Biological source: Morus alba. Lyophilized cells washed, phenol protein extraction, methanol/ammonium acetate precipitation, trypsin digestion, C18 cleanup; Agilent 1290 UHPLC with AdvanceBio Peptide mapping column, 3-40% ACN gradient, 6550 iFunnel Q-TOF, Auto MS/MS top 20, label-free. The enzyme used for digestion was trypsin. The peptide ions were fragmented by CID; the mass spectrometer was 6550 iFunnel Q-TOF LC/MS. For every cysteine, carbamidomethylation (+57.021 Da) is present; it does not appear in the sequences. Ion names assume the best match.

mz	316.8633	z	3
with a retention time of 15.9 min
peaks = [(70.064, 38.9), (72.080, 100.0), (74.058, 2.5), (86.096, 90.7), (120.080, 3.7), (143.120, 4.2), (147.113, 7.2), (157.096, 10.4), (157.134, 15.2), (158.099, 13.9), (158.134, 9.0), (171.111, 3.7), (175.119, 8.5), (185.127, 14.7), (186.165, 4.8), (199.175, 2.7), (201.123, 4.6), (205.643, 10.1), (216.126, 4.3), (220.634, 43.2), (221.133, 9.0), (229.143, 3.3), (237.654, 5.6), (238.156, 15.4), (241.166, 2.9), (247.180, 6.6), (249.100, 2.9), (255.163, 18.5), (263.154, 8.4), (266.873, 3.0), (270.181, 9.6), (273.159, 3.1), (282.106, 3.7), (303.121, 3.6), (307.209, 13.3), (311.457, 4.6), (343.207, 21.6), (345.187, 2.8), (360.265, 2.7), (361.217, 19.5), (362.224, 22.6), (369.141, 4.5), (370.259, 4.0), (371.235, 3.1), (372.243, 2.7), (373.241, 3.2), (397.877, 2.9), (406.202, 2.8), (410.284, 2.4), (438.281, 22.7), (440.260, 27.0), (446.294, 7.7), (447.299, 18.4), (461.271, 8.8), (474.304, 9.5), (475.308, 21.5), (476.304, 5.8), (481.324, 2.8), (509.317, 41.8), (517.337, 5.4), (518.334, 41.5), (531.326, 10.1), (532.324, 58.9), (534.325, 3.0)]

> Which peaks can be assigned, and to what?
175.119 = y1; 343.207 = y3; 440.260 = y4; 220.634 = y4^2; 361.217 = y7^2; 438.281 = b4; 509.317 = b5; 255.163 = b5^2; 410.284 = a4; 481.324 = a5; 70.064 = imm P; 86.096 = imm L/I

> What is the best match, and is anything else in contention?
{"ARPLAPPAR": 0.98}

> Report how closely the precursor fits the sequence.
Using the theoretical m/z of 316.8628, one obtains an error of +1.7 ppm.

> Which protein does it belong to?
Heterogeneous nuclear ribonucleoprotein Q (L484_008031, W9QJ30, Morus notabilis), residues 541 to 549.